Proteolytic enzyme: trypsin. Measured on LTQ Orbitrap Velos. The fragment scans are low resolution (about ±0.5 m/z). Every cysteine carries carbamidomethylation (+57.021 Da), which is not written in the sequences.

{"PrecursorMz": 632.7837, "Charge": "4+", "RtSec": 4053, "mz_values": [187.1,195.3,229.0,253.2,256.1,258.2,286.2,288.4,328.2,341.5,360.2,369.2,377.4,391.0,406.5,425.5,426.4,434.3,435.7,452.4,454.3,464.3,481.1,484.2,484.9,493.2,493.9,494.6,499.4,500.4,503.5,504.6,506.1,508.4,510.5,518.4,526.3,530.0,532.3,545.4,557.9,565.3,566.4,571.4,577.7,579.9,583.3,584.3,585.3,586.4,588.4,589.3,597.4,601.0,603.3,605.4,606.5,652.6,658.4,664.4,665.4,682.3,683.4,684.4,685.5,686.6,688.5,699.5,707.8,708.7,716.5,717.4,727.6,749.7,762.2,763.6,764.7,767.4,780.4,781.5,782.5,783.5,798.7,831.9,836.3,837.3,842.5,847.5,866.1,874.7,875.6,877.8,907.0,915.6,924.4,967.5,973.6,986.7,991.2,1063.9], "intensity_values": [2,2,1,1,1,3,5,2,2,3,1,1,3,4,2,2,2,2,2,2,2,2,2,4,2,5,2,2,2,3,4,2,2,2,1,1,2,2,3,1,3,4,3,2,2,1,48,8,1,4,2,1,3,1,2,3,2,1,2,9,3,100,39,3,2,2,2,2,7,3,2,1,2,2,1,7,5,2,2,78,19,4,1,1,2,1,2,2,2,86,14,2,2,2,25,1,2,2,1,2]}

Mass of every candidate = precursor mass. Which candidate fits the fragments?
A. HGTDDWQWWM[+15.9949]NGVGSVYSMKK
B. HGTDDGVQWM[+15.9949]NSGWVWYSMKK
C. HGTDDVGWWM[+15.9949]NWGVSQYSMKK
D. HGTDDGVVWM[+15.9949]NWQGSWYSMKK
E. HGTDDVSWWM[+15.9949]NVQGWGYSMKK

It's D: HGTDDGVVWM[+15.9949]NWQGSWYSMKK. b and y ion matches: 11 for A, 11 for B, 13 for C, 21 for D and 6 for E.

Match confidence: confident
Marked peaks:
682.3 → b7
874.7 → y13++
781.5 → y12++ or b8
583.3 → b6
683.4 → b7 isotope
924.4 → y14++
664.4 → b7-H2O
584.3 → b6 isotope
493.2 → y4
565.3 → b6-H2O
258.2 → y2-NH3
665.4 → b7-H2O isotope
526.3 → b5